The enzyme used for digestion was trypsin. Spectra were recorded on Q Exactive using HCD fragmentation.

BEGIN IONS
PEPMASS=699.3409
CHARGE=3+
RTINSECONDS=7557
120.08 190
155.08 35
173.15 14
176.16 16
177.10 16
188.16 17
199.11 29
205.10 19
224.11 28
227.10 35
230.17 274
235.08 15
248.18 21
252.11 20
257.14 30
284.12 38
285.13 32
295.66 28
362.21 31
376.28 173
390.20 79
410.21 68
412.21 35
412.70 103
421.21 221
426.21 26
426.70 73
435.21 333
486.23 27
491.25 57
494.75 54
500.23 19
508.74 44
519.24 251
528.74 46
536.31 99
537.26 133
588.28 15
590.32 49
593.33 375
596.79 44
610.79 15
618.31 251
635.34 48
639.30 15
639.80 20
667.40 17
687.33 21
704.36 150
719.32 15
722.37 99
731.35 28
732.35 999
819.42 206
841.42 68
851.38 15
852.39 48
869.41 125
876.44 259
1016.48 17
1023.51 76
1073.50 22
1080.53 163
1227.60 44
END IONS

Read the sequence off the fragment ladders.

The neutral mass calculated from the precursor m/z 699.3409 and charge 3+ is 2095.001 Da.

The y series is read from the C-terminus and starts from water plus a proton (19.018):
y1 376.28: +357.26 = K(+229.16)
y2 536.31: +160.03 = C(+57.02)
y3 593.33: +57.02 = G
y4 722.37: +129.04 = E
y5 819.42: +97.05 = P
y6 876.44: +57.02 = G
y7 1023.51: +147.07 = F
y8 1080.53: +57.02 = G
y9 1227.60: +147.07 = F
End of the y ladder to MH+: 868.41 = an unresolved gap

b series, N-terminal end first, starting from the mass of a proton (1.007):
b1 390.20: +389.19 = C(+57.02) with the terminal +229.16
b2 519.24: +129.04 = E
b3 618.31: +99.07 = V
b4 732.35: +114.04 = N
b5 869.41: +137.06 = H
b6 1016.48: +147.07 = F
b7 1073.50: +57.02 = G

The matching peptide is (+229.16)-C(+57.02)EVNHFGFGPEGC(+57.02)K(+229.16); 2095.002 Da is its calculated mass.

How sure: high
Labelled peaks: 120.08 -> immonium F, 155.08 -> int(GP), 177.10 -> int(FG-CO), 199.11 -> int(PE-CO), 205.10 -> int(FG), 224.11 -> int(NH-CO), 227.10 -> int(PE), 230.17 -> whole tag, 252.11 -> int(NH), 257.14 -> int(HF-CO), 284.12 -> int(GPE), 285.13 -> int(HF), 362.21 -> a(1), 376.28 -> y(1), 390.20 -> b(1), 410.21 -> y(5)++, 426.21 -> b(5)-H2O++, 426.70 -> b(5)-NH3++, 435.21 -> b(5)++, 491.25 -> a(2), 500.23 -> b(6)-NH3++, 508.74 -> b(6)++, 519.24 -> b(2), 528.74 -> b(7)-NH3++, 536.31 -> y(2), 537.26 -> b(7)++, 590.32 -> a(3), 593.33 -> y(3), 610.79 -> b(8)++, 618.31 -> b(3), 639.30 -> b(9)++, 639.80 -> b(9)++ M+1, 704.36 -> y(4)-H2O, 722.37 -> y(4), 732.35 -> b(4), 819.42 -> y(5), 841.42 -> a(5), 852.39 -> b(5)-NH3, 869.41 -> b(5), 876.44 -> y(6), 1016.48 -> b(6), 1023.51 -> y(7), 1073.50 -> b(7), 1080.53 -> y(8), 1227.60 -> y(9)